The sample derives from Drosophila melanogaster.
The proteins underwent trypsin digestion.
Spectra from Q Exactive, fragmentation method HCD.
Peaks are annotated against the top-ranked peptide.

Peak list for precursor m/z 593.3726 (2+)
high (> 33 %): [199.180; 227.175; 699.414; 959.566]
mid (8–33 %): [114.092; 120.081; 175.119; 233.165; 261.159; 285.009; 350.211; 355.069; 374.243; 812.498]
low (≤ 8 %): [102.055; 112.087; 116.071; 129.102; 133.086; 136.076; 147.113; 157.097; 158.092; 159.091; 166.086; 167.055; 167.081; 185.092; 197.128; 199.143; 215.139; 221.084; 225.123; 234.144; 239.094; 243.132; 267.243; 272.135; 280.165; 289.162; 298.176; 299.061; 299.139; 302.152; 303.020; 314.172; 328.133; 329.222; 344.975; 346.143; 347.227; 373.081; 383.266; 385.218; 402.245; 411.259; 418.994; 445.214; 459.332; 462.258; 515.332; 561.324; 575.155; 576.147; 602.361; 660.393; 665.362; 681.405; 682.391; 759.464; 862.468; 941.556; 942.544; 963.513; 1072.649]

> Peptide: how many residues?
The peptide has 10 residues.

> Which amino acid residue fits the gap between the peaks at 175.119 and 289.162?
A residue mass of 114.043, that of asparagine (N), matches the observed gap of 114.043.

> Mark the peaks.
699.414 y6
227.175 b2
199.180 a2
959.566 y8
120.081 F immonium
374.243 b3
812.498 y7
350.211 y6++
233.165 internal IF-CO
261.159 internal IF
175.119 y1
602.361 y5
682.391 y6-NH3
298.176 internal LPS
280.165 internal LPS-H2O
185.092 internal PS
402.245 y3
515.332 y4
681.405 y6-H2O
411.259 internal LPSI
385.218 y3-NH3
289.162 y2
272.135 y2-NH3
942.544 y8-NH3
167.081 internal PS-H2O
1072.649 y9
157.097 internal PS-CO
941.556 y8-H2O
158.092 y1-NH3
112.087 R-NH3 immonium

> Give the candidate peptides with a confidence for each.
- LIFLPSILNR [99%]

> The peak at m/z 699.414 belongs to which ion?
You are looking at y6 at m/z 699.414, which corresponds to the last 6 residues (PSILNR), charge 1+.

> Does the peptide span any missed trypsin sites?
The peptide contains none.